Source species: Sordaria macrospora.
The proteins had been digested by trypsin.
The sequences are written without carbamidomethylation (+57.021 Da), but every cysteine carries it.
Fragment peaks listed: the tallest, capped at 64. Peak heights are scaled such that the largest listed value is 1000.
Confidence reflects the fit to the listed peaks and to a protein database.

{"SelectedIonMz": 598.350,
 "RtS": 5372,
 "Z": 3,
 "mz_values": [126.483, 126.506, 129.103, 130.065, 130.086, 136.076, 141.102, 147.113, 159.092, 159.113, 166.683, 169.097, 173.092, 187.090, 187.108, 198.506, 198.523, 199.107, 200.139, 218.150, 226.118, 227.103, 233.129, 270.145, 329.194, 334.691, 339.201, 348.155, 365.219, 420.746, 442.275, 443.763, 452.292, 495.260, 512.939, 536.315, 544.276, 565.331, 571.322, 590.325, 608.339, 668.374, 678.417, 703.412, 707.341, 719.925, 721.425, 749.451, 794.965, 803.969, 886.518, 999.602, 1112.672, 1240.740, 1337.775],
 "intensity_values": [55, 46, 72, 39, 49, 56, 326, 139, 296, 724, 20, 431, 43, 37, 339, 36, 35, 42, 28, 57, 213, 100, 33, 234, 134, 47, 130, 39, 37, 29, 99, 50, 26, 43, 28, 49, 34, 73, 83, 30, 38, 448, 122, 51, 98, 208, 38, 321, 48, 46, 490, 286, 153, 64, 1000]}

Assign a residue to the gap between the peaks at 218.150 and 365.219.
The gap equals 147.069 and corresponds to phenylalanine (F), which has a residue mass of 147.068.

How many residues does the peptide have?
Length: 17 residues.

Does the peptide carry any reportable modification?
Negative.

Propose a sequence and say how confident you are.
SVPATPQLLHALLSFAK
Reliability: 99%
Not ruled out: none

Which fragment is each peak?
129.103 is y1-H2O+, 130.086 is y1-NH3+, 147.113 is y1+, 159.113 is a2+, 169.097 is b2-H2O+, 173.092 is internal-AT, 187.108 is b2+, 199.107 is internal-TP, 200.139 is y2-H2O+, 218.150 is y2+, 226.118 is internal-PQ, 270.145 is internal-PAT, 339.201 is internal-PQL, 365.219 is y3+, 443.763 is y8++, 495.260 is internal-PATPQ, 536.315 is y15+++, 565.331 is y5+, 608.339 is internal-PATPQL, 678.417 is y6+, 719.925 is y13++, 749.451 is y7+, 794.965 is y15-H2O++, 803.969 is y15++, 886.518 is y8+, 999.602 is y9+, 1112.672 is y10+, 1240.740 is y11+, 1337.775 is y12+